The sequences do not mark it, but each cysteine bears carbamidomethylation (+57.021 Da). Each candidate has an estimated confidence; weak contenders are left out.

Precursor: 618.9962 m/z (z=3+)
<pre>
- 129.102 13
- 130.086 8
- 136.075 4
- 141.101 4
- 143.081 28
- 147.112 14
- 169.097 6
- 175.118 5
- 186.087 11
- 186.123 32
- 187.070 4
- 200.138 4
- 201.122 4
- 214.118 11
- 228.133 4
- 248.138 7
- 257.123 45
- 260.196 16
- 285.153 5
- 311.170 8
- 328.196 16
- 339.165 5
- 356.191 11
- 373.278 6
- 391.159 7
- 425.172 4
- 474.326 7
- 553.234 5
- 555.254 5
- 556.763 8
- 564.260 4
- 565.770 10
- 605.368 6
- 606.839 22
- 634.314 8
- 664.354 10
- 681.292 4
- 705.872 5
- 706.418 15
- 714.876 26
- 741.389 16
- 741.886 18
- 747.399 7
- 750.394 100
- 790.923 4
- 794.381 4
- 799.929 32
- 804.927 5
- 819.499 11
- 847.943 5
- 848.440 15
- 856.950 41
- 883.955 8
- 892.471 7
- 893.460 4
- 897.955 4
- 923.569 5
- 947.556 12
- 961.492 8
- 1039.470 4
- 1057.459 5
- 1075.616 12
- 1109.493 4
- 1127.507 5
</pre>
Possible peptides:
1) AANVATDHQQLTMTILK (confidence 99%)
Calculated mass: 1853.9669 Da
Matched intensity: 79%
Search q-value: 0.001
Observed mass: 1853.967 Da
Order taken from the database: none
Assignments:
<pre>
- 129.102 13 (y1-H2O)
- 130.086 8 (y1-NH3)
- 136.075 4 (n/a)
- 141.101 4 (n/a)
- 143.081 28 (b2)
- 147.112 14 (y1)
- 169.097 6 (n/a)
- 175.118 5 (n/a)
- 186.087 11 (internal AN)
- 186.123 32 (internal NV-CO)
- 187.070 4 (n/a)
- 200.138 4 (n/a)
- 201.122 4 (n/a)
- 214.118 11 (internal NV)
- 228.133 4 (n/a)
- 248.138 7 (n/a)
- 257.123 45 (b3)
- 260.196 16 (y2)
- 285.153 5 (internal ANV)
- 311.170 8 (n/a)
- 328.196 16 (a4)
- 339.165 5 (b4-NH3)
- 356.191 11 (b4)
- 373.278 6 (y3)
- 391.159 7 (n/a)
- 425.172 4 (n/a)
- 474.326 7 (y4)
- 553.234 5 (n/a)
- 555.254 5 (n/a)
- 556.763 8 (n/a)
- 564.260 4 (n/a)
- 565.770 10 (n/a)
- 605.368 6 (y5)
- 606.839 22 (y10²⁺)
- 634.314 8 (n/a)
- 664.354 10 (y11²⁺)
- 681.292 4 (n/a)
- 705.872 5 (y12-H2O²⁺)
- 706.418 15 (y6)
- 714.876 26 (y12²⁺)
- 741.389 16 (y13-H2O²⁺)
- 741.886 18 (y13-NH3²⁺)
- 747.399 7 (n/a)
- 750.394 100 (y13²⁺)
- 790.923 4 (y14-H2O²⁺)
- 794.381 4 (n/a)
- 799.929 32 (y14²⁺)
- 804.927 5 (n/a)
- 819.499 11 (y7)
- 847.943 5 (y15-H2O²⁺)
- 848.440 15 (y15-NH3²⁺)
- 856.950 41 (y15²⁺)
- 883.955 8 (y16-NH3²⁺)
- 892.471 7 (y16²⁺)
- 893.460 4 (n/a)
- 897.955 4 (n/a)
- 923.569 5 (n/a)
- 947.556 12 (y8)
- 961.492 8 (n/a)
- 1039.470 4 (n/a)
- 1057.459 5 (n/a)
- 1075.616 12 (y9)
- 1109.493 4 (n/a)
- 1127.507 5 (n/a)
</pre>

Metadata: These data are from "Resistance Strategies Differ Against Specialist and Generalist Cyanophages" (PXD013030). Sample conditions: organism: Synechococcus; treatment: cyanophage infection. Proteolysis was carried out with trypsin. Acquisition: HCD on Q Exactive.